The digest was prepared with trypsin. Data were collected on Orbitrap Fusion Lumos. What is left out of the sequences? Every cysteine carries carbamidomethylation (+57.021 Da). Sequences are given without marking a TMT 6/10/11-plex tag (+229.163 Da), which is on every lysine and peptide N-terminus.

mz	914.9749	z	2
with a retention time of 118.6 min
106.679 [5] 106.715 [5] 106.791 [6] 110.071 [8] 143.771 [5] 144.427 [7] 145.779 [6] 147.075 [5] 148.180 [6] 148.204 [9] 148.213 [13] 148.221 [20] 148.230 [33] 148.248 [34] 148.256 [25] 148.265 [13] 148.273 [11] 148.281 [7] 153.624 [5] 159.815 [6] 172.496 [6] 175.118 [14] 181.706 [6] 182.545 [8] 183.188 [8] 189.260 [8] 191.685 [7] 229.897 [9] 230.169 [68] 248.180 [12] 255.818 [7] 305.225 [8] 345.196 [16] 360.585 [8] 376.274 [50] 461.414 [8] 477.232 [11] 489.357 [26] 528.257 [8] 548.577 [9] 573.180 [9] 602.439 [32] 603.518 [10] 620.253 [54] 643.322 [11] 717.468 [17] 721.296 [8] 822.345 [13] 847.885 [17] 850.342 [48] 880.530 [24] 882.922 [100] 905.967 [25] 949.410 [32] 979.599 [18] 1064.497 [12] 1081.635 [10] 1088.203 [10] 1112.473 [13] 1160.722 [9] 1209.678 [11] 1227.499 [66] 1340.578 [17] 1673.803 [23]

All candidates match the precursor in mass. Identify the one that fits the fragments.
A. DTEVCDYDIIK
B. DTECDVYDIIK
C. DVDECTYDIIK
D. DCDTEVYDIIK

Answer: D

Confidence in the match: very strong, 99%
Peak annotations:
| m/z | ion |
|---|---|
| 376.274 | y1 |
| 489.357 | y2 |
| 602.439 | y3 |
| 717.468 | y4 |
| 880.530 | y5 |
| 979.599 | y6 |
| 1209.678 | y8 |
| 345.196 | b1 |
| 620.253 | b3 |
| 721.296 | b4 |
| 850.342 | b5 |
| 949.410 | b6 |
| 1112.473 | b7 |
| 1227.499 | b8 |
| 1340.578 | b9 |
| 477.232 | a2 |
| 822.345 | a5 |
| 905.967 | precursor-H2O^2 |
| 230.169 | cleaved tag |